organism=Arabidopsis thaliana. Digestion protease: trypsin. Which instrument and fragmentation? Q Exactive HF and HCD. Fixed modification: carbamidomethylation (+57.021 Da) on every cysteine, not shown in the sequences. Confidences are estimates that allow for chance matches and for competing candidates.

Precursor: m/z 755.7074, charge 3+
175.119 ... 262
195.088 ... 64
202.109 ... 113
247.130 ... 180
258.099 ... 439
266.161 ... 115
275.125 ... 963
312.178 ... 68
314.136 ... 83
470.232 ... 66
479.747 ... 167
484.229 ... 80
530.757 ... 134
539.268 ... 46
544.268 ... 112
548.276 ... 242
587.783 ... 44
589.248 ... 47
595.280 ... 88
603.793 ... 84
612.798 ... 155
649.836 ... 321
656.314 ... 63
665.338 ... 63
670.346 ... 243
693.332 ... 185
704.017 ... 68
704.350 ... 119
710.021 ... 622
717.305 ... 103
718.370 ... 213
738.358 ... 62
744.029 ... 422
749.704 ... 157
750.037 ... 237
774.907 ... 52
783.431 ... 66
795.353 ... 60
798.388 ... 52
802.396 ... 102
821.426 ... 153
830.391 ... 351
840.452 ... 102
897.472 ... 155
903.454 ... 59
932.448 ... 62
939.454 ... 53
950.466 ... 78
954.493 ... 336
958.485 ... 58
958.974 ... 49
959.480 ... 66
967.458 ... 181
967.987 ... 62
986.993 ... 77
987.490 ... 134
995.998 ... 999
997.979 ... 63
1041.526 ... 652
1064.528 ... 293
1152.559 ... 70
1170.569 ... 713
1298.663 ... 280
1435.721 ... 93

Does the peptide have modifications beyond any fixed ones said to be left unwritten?
Negative.

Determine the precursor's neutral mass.
The neutral mass is 2264.100 Da, from (m/z − 1.00728) × 3.

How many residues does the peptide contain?
It has 21 residues.

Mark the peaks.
{"175.119": "y1", "195.088": "HG internal", "247.130": "a2", "266.161": "HK internal", "275.125": "b2", "312.178": "y2", "314.136": "b3-H2O", "484.229": "b8(2+)", "548.276": "b9(2+)", "589.248": "b5", "603.793": "b10-H2O(2+)", "612.798": "b10(2+)", "649.836": "y13(2+)", "656.314": "b11(2+)", "670.346": "y6", "710.021": "y20(3+)", "717.305": "b6", "718.370": "y14(2+)", "749.704": "parent-H2O(3+)", "750.037": "parent-NH3(3+)", "774.907": "y15(2+)", "783.431": "y7", "798.388": "b15(2+)", "802.396": "a7", "830.391": "b7", "840.452": "y8", "897.472": "y9", "903.454": "y17(2+)", "939.454": "a8", "954.493": "y10", "958.485": "y18-H2O(2+)", "958.974": "y18-NH3(2+)", "959.480": "y18-NH3(2+) iso1", "967.458": "b8", "986.993": "y19-H2O(2+)", "987.490": "y19-NH3(2+)", "995.998": "y19(2+)", "1041.526": "y11", "1064.528": "y20(2+)", "1152.559": "y12-H2O", "1170.569": "y12", "1298.663": "y13", "1435.721": "y14"}

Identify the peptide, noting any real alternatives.
HHGQEQLHKESGGGLGGMLHR
Confidence: high, 99%